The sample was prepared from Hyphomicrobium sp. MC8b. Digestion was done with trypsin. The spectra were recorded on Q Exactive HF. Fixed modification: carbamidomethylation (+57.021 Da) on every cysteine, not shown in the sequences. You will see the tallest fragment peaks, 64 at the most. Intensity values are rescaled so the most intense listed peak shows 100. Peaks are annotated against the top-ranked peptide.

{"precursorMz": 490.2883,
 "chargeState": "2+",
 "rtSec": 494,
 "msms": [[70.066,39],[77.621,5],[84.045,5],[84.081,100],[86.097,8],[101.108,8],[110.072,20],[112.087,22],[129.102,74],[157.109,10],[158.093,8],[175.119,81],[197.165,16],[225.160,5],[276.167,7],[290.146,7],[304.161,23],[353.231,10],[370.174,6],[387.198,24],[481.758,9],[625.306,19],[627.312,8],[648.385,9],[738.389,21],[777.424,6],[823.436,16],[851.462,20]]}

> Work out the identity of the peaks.
y(1): 175.119
y(2): 290.146
y(3): 387.198
y(5): 625.306
y(6): 738.389
y(1)-H2O: 157.109
y(1)-NH3: 158.093
y(3)-NH3: 370.174
b(2)-NH3: 225.160
a(1): 101.108
Imm-P: 70.066
Imm-K-NH3: 84.081
Imm-L/I: 86.097
Imm-H: 110.072
Imm-R-NH3: 112.087

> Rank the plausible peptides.
1. KLLTHPDR, probability 0.99

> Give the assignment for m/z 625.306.
The peak at m/z 625.306 is assigned to y(5), which represents the last 5 residues (THPDR), charge 1+.

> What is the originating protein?
Methanol dehydrogenase (Cytochrome) large subunit apoprotein (SAMN04488557_2193, A0A1I7NHC5, Hyphomicrobium facile), residues 356 to 363 (other genes whose proteins hold it: 1).

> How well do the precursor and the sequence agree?
Using the theoretical m/z of 490.2878, one obtains an error of +1.0 ppm.